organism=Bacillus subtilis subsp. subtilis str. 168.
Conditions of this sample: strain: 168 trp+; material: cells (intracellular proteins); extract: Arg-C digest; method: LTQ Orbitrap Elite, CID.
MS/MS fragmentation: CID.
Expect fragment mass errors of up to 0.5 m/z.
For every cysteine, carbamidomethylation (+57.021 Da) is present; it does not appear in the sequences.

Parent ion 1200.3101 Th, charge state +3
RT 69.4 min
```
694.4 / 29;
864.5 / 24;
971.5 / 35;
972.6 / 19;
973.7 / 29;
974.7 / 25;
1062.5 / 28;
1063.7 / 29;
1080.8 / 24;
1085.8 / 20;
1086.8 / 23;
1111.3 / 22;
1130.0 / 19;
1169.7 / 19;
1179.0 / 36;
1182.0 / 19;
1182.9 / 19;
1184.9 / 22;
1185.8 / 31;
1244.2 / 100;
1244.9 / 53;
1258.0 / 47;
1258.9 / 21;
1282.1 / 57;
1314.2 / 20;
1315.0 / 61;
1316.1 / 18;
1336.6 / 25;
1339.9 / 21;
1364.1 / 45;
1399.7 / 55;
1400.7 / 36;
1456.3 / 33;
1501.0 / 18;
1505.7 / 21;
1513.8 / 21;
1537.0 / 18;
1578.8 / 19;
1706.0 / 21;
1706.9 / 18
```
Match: KAMLEDIAVLTGGEVITEDLGLDLKSTQIAQ(+0.98)LGR, 0.35; else KAMLEDIAVLTGGEVITEDLGLDLKSTQ(+0.98)IAQLGR, 0.35; else other, 0.30
Same sequence; the site is what is uncertain.
Neutral mass: 3597.908 Da
Identified fragments under the best match:
- 971.5: b9+ or y28+++
- 1179.0: y22++
- 1185.8: b11+
- 1258.0: y24++
- 1315.0: y25++
- 1364.1: y26++
- 1399.7: y27++
- 1456.3: y28++
- 1501.0: y14+
- 1513.8: y29++
- 1578.8: y30++